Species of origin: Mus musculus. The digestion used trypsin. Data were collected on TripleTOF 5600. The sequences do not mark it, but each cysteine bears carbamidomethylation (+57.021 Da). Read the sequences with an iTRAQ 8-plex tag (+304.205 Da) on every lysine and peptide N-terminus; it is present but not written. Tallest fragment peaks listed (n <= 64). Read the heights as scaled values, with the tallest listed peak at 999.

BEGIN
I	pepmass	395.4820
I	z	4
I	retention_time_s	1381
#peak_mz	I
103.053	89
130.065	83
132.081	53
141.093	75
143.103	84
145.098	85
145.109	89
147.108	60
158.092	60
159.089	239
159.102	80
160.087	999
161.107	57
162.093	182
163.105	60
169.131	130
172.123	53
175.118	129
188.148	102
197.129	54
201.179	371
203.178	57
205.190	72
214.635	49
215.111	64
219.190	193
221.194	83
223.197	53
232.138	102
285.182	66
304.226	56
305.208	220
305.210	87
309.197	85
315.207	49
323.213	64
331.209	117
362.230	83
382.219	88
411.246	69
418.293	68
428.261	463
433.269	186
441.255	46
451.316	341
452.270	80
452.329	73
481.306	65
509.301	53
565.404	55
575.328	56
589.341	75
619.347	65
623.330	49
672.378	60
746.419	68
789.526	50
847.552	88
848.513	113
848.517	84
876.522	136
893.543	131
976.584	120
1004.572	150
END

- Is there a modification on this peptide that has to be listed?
  Negative.

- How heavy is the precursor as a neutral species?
  1577.899 Da, from (m/z − 1.00728) × 4.

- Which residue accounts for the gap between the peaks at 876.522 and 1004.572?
  A gap of 128.050 fits glutamine (Q), residue mass 128.059.

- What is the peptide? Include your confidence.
  SSRAGLQFPVGR
Conf.: very likely

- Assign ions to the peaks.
  y4 428.261, b7 1004.572, b6 876.522, y1 175.118, a7 976.584, y3 331.209, y2 232.138, b5²⁺ 382.219, intact tag 305.210, a6 848.517, b5-NH3 746.419, y2-NH3 215.111, y1-NH3 158.092, y5 575.328, y4²⁺ 214.635

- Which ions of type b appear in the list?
  b5, b6 and b7.

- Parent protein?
  Histone H2A type 1-B (H2ac4, C0HKE1), residues 19 to 30 (other genes whose proteins hold it: 10).

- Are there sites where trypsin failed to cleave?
  1 missed: after R3.